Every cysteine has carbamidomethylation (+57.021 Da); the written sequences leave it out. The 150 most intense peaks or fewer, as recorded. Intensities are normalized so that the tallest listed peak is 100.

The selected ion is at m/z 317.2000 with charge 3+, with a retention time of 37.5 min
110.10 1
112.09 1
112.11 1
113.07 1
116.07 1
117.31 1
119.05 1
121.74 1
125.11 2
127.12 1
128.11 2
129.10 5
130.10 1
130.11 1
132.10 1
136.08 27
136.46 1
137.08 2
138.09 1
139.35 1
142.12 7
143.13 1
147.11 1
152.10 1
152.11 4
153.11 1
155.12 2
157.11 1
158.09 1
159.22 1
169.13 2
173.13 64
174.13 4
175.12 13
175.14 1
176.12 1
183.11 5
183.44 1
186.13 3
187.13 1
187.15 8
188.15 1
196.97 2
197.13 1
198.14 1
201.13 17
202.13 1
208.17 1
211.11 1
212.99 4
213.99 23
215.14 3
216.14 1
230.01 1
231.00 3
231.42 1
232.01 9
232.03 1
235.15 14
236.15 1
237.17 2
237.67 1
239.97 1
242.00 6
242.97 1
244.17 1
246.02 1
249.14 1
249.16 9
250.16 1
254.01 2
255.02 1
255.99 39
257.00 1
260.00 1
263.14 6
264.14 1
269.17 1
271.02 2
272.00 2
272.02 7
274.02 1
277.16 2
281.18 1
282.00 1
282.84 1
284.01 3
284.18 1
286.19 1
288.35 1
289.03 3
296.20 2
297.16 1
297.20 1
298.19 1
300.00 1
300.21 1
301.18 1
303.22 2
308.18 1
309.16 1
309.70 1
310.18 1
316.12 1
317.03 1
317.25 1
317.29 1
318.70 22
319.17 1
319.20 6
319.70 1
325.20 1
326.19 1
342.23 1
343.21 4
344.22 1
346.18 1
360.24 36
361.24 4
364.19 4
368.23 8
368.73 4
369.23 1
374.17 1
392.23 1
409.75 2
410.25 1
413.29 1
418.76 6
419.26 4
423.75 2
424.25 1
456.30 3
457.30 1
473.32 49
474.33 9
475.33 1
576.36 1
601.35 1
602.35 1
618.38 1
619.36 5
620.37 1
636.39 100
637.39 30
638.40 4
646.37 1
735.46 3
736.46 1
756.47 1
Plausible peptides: {"LTVYLGKR": "more likely than not", "LSIYLGKR": "less likely"}
Another sequence also explains some of the peaks.
Neutral mass: 948.578 Da
Peak annotations for the first candidate: 636.39 y5, 173.13 internal-TV-CO, 473.32 y4, 360.24 y3, 637.39 y5+i, 136.08 Imm-Y, 201.13 internal-TV, 235.15 internal-VY-CO, 175.12 y1, 249.16 internal-YL-CO, 474.33 y4+i, 368.23 y6(2+), 187.15 a2, 418.76 y7(2+), 263.14 internal-VY, 619.36 y5-NH3, 183.11 internal-TV-H2O, 364.19 internal-TVY, 343.21 y3-NH3, 361.24 y3+i, 174.13 internal-TV-CO+i, 419.26 y7(2+)+i, 368.73 y6(2+)+i, 638.40 y5+2i, 215.14 b2, 735.46 y6, 186.13 internal-GK, 456.30 y4-NH3, 237.17 y4(2+), 277.16 internal-YL, 303.22 y2, 296.20 b3-H2O, 137.08 Imm-Y+i, 409.75 y7-H2O(2+), 236.15 internal-VY-CO+i, 736.46 y6+i, 620.37 y5-NH3+i, 202.13 internal-TV+i, 176.12 y1+i, 250.16 internal-YL-CO+i, 197.13 b2-H2O, 286.19 y2-NH3, 158.09 y1-NH3, 188.15 a2+i, 342.23 y3-H2O, 457.30 y4-NH3+i, 187.13 internal-GK+i, 346.18 internal-TVY-H2O, 369.23 y6(2+)+2i, 175.14 internal-TV-CO+2i, 310.18 y5-NH3(2+), 216.14 b2+i, 264.14 internal-VY+i, 237.67 y4(2+)+i, 344.22 y3-NH3+i, 157.11 y1-H2O, 410.25 y7-NH3(2+), 112.09 Imm-R-NH3

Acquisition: Source organism: Homo sapiens. Digestion of the proteins employed trypsin. Fragmentation was carried out by HCD.